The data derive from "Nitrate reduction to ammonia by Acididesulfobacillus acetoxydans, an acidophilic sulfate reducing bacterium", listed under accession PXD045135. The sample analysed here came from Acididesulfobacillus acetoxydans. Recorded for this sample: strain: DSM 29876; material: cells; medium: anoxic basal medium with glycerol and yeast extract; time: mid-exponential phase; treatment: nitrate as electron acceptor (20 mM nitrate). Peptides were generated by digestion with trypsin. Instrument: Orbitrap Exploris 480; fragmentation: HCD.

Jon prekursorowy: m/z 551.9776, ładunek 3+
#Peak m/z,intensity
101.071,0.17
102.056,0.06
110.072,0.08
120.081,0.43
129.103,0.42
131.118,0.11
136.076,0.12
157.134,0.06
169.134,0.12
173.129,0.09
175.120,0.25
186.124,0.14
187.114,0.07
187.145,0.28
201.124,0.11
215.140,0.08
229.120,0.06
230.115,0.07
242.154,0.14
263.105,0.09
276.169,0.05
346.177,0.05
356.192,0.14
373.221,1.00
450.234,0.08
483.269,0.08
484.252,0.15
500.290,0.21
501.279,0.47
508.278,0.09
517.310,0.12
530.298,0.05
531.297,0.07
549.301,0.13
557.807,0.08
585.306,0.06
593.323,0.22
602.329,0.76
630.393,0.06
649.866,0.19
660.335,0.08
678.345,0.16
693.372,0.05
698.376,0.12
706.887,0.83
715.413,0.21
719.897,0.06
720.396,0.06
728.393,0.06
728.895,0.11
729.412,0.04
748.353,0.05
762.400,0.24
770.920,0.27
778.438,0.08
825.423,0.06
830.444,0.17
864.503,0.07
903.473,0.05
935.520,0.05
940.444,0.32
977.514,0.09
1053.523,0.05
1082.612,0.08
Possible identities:
1) IQNLADALREQVQR (99%)
Modified residues: none
Formula: C69H120N24O23
Explained intensity: 28%
Bond coverage: 8 of 13
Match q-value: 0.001
Measured neutral mass: 1652.911 Da
Stretches of unproven order: A7-E10, Q11-Q13
Ions assigned: y(1) = 175.120, y(4) = 530.298, y(8)^2 = 500.290, y(9)^2 = 557.807, y(10)^2 = 593.323, y(11)^2 = 649.866, y(12)^2 = 706.887, y(13)^2 = 770.920, b(2) = 242.154, b(3) = 356.192, y(12)-NH3^2 = 698.376, y(13)-NH3^2 = 762.400, imm. Q = 101.071, imm. E = 102.056
Likely also present: GKYTVEFDLTQPTR, 3+, precursor 552.29. Ions: b(2) = 186.124, y(2) = 276.169, y(3) = 373.221, b(4) = 450.234, y(4) = 501.279, y(5) = 602.329, b(6) = 678.345, y(6) = 715.413, b(7) = 825.423, y(7) = 830.444, b(8) = 940.444, y(8) = 977.514, b(9) = 1053.523